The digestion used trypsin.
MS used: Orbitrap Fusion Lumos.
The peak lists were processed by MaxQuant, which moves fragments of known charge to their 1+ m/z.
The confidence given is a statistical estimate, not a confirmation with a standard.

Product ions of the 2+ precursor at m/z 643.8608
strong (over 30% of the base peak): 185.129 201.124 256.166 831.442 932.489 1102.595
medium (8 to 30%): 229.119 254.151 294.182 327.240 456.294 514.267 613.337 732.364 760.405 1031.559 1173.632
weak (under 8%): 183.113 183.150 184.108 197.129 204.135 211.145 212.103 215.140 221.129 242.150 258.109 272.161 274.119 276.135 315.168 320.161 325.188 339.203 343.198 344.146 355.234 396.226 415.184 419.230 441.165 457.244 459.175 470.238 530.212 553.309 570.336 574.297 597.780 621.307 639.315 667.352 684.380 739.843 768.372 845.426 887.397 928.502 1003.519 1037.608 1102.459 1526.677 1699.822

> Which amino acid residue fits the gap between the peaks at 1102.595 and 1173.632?
Gap of 71.037 observed, consistent with residue mass 71.037 for alanine (A).

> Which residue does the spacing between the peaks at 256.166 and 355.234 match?
Gap: 99.068 | Match: valine (V) | Residue mass: 99.068

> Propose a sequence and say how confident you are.
IAAVTAFVGYFK (99%)

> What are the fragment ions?
183.113,int VT-H2O
185.129,b2
201.124,int VT
242.150,int AAV
254.151,int AVT-H2O
256.166,b3
272.161,int AVT
294.182,y2
320.161,int TAF
327.240,a4
343.198,int AAVT
355.234,b4
419.230,int VTAF
457.244,y3
514.267,y4
613.337,y5
760.405,y6
831.442,y7
932.489,y8
1031.559,y9
1102.595,y10
1173.632,y11

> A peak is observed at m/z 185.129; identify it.
m/z 185.129 = b2; the first 2 residues (IA), charge 1+.

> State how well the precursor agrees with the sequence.
The calculated m/z comes out at 643.8608, for an error of 0.0 ppm.